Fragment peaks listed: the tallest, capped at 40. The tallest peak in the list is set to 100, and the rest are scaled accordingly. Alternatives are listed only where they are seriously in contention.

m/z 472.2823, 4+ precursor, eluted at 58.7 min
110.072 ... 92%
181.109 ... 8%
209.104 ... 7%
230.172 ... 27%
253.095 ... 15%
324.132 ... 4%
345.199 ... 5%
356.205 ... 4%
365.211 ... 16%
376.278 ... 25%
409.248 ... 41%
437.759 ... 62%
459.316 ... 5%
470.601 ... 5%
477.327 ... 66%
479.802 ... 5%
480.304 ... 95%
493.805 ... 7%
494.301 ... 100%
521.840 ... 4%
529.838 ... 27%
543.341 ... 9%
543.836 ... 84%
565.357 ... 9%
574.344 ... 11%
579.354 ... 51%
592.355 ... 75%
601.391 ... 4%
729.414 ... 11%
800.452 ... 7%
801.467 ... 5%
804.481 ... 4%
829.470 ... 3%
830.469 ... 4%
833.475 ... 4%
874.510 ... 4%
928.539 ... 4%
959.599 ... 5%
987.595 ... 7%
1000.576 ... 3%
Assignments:
- y1, 376.28
- y2, 477.33
- y3, 592.36
- y4, 729.41
- y4 2+, 365.21
- y5, 800.45
- b1, 345.20
- b3 2+, 409.25
- b4, 874.51
- b4 2+, 437.76
- b5, 987.60
- b5 2+, 494.30
- b6 2+, 543.84
- b7 2+, 579.35
- b9 3+, 470.60
- y2-H2O, 459.32
- y3-H2O, 574.34
- y4-H2O 2+, 356.21
- a5, 959.60
- internal-AH-CO, 181.11
- internal-AH, 209.10
- internal-HN(+0.98), 253.10
- internal-AHN(+0.98), 324.13
- imm. H, 110.07
- intact tag, 230.17
Possible identities: {"(+229.16)-DK(+229.16)DGIVAHN(+0.98)TK(+229.16)": "99%"}
PTMs: a TMT 6/10/11-plex tag on the N-terminus, a TMT 6/10/11-plex tag on K2, deamidation on N9 and a TMT 6/10/11-plex tag on K11
Bonds covered: 9 of 10
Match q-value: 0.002
From protein: 4Fe-4S ferredoxin iron-sulfur binding domain protein (Dhaf_3360, B8G2M8)
Location: 122-132
Order not shown by the fragments: K2-D3

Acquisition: Material from Desulfitobacterium hafniense DCB-2 was analysed. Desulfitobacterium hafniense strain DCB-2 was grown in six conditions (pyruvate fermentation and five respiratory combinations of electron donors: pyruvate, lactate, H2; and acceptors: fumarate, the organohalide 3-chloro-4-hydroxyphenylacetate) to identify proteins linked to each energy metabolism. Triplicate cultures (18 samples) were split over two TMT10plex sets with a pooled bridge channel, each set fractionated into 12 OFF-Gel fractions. Recorded for this sample: strain: DCB-2; material: cells; extract: OFF-Gel peptide fraction; fraction: 05. The protease here was trypsin. Fragment spectra were generated by HCD and measured on Orbitrap Fusion Lumos.